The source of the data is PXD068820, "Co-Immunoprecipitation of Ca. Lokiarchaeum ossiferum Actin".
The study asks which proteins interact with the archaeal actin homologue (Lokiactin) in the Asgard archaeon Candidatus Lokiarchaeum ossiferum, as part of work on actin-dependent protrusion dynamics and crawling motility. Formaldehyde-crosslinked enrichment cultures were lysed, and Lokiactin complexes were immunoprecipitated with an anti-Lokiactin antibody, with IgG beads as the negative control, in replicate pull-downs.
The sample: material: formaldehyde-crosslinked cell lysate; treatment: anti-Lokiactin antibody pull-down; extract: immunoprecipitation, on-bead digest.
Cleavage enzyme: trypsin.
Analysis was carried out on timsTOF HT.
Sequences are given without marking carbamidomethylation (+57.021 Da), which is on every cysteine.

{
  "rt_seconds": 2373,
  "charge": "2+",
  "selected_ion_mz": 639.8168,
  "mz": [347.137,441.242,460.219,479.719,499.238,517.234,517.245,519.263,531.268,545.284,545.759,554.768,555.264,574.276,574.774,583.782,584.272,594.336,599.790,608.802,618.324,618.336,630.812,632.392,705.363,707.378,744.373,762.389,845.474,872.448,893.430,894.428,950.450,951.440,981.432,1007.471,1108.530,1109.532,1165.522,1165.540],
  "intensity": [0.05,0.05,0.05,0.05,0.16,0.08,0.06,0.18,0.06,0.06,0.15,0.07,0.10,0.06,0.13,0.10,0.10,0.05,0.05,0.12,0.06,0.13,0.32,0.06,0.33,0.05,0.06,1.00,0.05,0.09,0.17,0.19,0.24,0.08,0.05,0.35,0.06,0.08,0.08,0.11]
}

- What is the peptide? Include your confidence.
  LGTGGMGSVWSAR
Reliability: 0.99

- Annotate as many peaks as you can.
  m/z 762.389: y7
m/z 1007.471: y10
m/z 705.363: y6
m/z 630.812: p-H2O^2+
m/z 950.450: y9
m/z 894.428: y8 isotope
m/z 519.263: y4
m/z 893.430: y8
m/z 499.238: b6-H2O
m/z 545.759: y11-H2O^2+
m/z 618.336: y5
m/z 1165.540: y12
m/z 1109.532: y11 isotope
m/z 554.768: y11^2+
m/z 744.373: y7-H2O
m/z 1108.530: y11
m/z 517.245: b6
m/z 347.137: internal-TGGM
m/z 460.219: internal-SVWS

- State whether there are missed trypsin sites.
  None were missed.

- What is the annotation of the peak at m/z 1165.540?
  m/z 1165.540 is y12: the last 12 residues (GTGGMGSVWSAR), charge 1+.

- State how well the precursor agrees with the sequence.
  With a calculated m/z of 639.8166, the error comes to +0.3 ppm.

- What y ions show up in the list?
  y4, y5, y6, y7, y8, y9, y10, y11 and y12.